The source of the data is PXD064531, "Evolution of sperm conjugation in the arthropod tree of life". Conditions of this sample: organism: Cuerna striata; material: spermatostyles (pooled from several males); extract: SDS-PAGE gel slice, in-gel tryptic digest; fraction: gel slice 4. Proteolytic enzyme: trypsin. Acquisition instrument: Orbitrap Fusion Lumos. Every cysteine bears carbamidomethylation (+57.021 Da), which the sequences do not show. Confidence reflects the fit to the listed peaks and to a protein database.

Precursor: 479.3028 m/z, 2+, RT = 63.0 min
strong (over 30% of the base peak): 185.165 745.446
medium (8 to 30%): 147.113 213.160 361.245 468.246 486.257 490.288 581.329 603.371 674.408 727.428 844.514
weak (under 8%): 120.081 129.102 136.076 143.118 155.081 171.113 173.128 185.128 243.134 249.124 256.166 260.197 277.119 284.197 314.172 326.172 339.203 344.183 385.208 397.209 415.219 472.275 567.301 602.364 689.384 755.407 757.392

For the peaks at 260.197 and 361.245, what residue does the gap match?
Gap 101.048: threonine (T), residue mass 101.048.

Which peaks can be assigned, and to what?
y1-H2O+ = 129.10, VA-CO internal = 143.12, y1+ = 147.11, VA internal = 171.11, AL internal = 185.13, a2+ = 185.17, b2+ = 213.16, LE internal = 243.13, AAL internal = 256.17, y2+ = 260.20, b3+ = 284.20, ALE internal = 314.17, LET-H2O internal = 326.17, LET internal = 344.18, y3+ = 361.25, AALE internal = 385.21, ALET internal = 415.22, y4-H2O+ = 472.28, y4+ = 490.29, y5+ = 603.37, y6+ = 674.41, y7-H2O+ = 727.43, y7+ = 745.45, y8+ = 844.51

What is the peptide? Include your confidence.
- IVAALETIK, high, 99%

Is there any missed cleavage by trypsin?
The peptide contains none.

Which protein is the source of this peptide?
Phosphoglycerate kinase (g.25710, A0A1B6FQ82, Cuerna arida), residues 39 to 47; number of other genes with the same peptide: 1.